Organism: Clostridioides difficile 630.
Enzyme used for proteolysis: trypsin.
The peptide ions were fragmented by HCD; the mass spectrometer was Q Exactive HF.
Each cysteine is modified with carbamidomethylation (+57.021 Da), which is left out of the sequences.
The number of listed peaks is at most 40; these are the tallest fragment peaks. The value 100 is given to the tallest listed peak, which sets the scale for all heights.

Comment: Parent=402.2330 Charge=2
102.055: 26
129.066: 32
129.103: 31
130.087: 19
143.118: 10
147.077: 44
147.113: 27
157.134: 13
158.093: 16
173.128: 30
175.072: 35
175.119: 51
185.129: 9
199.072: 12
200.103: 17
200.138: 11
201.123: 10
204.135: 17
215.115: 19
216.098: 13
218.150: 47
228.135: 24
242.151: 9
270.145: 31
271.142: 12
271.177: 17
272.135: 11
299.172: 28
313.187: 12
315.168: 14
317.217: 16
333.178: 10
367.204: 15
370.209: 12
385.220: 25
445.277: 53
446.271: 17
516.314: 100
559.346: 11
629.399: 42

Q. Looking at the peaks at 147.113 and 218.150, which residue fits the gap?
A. They sit 71.037 apart, and that matches alanine (A) (residue mass 71.037).

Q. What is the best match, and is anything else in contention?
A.
1) SSLAGAVAK (confidence 99%)

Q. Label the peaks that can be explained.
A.
mz,ion
516.31,y6
445.28,y5
218.15,y2
147.08,a2
629.40,y7
175.07,b2
129.07,internal AG
270.15,b3-18
129.10,y1-18
299.17,internal AGAV
147.11,y1
228.14,internal GAV
130.09,y1-17
200.10,internal AGA
317.22,y3
157.13,internal LA-28
313.19,internal LAGA
200.14,y2-18
201.12,y2-17
242.15,internal LAG
185.13,internal LA

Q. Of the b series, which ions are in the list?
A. b2.